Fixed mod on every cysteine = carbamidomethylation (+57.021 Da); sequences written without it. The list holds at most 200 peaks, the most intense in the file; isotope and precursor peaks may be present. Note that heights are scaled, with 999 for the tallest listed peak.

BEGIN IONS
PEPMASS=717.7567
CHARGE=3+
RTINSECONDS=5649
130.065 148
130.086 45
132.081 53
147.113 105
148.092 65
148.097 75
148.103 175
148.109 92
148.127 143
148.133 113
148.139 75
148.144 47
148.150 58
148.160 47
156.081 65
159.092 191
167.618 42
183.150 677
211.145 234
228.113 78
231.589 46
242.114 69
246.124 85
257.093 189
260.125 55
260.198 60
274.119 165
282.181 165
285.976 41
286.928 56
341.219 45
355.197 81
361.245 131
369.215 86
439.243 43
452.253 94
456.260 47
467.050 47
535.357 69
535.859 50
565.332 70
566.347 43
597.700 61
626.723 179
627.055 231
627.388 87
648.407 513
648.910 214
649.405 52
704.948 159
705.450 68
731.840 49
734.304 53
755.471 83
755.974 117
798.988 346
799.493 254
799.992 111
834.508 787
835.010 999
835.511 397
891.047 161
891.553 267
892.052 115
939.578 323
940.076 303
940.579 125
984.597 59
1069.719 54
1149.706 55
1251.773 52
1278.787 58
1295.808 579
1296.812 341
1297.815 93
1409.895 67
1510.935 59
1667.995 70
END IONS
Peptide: WSPIASTLPELVQRLVTIK (prob. 99%)
Calculated mass: 2150.2463 Da
Share of listed intensity explained: 78%
Bond coverage: 11 of 18
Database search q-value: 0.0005
Protein match: Dynactin subunit 2 (DCTN2, Q13561)
Protein positions: 319-337
Taxon: Homo sapiens
Explained peaks:
130.09	y1-NH3
147.11	y1
159.09	W immonium
183.15	internal PI-CO
211.15	internal PI
242.11	internal AST-H2O
246.12	a2
260.13	internal AST
260.20	y2
274.12	b2
282.18	internal PIA
341.22	internal LVQ
361.25	y3
369.22	internal SPIA
535.36	y9²⁺
535.86	y9²⁺+i
626.72	y17³⁺
627.06	y17³⁺+i
627.39	y17³⁺+2i
648.41	y11²⁺
648.91	y11²⁺+i
704.95	y12²⁺
705.45	y12²⁺+i
755.47	y13²⁺
755.97	y13²⁺+i
798.99	y14²⁺
799.49	y14²⁺+i
799.99	y14²⁺+2i
834.51	y15²⁺
835.01	y15²⁺+i
835.51	y15²⁺+2i
891.05	y16²⁺
891.55	y16²⁺+i
892.05	y16²⁺+2i
939.58	y17²⁺
940.08	y17²⁺+i
940.58	y17²⁺+2i
1069.72	y9
1278.79	y11-NH3
1295.81	y11
1296.81	y11+i
1297.82	y11+2i
1668.00	y15

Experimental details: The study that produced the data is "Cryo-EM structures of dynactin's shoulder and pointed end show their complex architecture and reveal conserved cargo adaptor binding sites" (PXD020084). The sample comes from Homo sapiens. Purified dynactin crosslinked with BS3, acetone precipitated, reduced, alkylated, Lys-C/trypsin digested; crosslinks enriched by SCX or peptide SEC fractionation; nanoLC on 50 cm EASY-Spray column, Orbitrap Fusion Lumos data-dependent acquisition. Proteolysis was carried out with trypsin. Instrument: Orbitrap Fusion Lumos.